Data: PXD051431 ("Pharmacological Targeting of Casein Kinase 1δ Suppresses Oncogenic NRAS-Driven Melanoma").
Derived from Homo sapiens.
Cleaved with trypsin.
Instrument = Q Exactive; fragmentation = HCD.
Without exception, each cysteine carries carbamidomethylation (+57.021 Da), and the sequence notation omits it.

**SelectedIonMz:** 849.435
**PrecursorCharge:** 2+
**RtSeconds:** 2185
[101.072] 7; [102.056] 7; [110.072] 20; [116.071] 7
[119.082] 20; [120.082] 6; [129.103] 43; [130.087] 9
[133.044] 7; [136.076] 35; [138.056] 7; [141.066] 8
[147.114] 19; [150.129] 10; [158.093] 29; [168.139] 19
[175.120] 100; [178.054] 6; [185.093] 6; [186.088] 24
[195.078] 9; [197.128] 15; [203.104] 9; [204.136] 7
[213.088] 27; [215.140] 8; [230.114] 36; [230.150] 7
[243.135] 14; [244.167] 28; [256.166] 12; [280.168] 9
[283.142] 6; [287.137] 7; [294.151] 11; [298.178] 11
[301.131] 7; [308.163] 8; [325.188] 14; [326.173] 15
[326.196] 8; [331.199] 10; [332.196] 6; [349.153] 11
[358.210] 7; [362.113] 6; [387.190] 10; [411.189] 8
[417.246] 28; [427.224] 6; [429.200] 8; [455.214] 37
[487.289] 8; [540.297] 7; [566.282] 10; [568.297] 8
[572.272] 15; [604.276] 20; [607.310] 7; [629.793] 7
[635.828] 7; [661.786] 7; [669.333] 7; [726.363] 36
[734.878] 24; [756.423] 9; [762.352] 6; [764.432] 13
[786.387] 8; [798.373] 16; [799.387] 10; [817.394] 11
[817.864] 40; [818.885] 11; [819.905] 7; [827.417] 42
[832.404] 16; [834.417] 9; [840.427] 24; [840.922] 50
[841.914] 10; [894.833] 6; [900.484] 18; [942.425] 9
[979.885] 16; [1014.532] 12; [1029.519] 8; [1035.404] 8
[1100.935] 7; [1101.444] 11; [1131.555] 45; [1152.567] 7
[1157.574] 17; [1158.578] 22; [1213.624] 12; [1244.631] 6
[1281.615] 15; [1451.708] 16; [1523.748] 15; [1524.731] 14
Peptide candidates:
1. TQPGREEGSPLELER, probability 0.99
Formula: C70H116N22O27
Matched intensity: 37%
Bonds covered: 8 of 14
Observed mass: 1696.855 Da
Peptide ends: one end was not made by the enzyme
Peak identities:
immonium Q 101.072
immonium E 102.056
y1-NH3 158.093
y1 175.120
b2-NH3 213.088
b2 230.114
int. SPL-H2O 280.168
int. QPG 283.142
y2-NH3 287.137
int. SPL 298.178
y3 417.246
b5 540.297
b6 669.333
y13-NH3 2+ 726.363
y13 2+ 734.878
y6 756.423
b7 798.373
precursor-H2O 2+ 840.427
precursor-NH3 2+ 840.922
y8 900.484
b9 942.425
y9 1029.519
b11 1152.567
y10 1158.578
b12 1281.615
y13-NH3 1451.708
b14 1523.748